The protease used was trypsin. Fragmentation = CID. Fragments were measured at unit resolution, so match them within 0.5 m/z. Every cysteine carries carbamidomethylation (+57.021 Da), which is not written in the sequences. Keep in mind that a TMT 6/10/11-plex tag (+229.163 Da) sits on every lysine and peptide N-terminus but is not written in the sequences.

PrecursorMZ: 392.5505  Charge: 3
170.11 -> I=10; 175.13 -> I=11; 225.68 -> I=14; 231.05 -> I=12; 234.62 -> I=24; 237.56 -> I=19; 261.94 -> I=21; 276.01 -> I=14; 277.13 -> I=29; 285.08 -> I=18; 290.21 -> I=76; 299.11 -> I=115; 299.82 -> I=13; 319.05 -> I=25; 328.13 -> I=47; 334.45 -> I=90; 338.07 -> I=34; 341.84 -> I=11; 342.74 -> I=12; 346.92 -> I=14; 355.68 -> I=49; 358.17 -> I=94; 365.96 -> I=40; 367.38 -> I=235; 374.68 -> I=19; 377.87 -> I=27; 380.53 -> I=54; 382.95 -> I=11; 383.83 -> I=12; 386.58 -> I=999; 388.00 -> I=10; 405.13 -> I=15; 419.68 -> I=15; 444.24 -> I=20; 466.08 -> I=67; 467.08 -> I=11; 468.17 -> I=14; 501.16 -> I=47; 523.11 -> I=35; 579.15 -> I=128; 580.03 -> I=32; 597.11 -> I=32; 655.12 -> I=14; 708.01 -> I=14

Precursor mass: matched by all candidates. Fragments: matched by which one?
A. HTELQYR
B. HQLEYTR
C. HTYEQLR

HTELQYR, labeled A.

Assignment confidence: 0.99
Labelled peaks: 386.58 (parent-H2O^3+), 579.15 (y4), 299.11 (b3^2+), 290.21 (y4^2+), 466.08 (y3), 355.68 (b4^2+), 501.16 (b6^2+), 338.07 (y2), 580.03 (y4 iso1), 597.11 (b3), 234.62 (b2^2+), 467.08 (y3 iso1)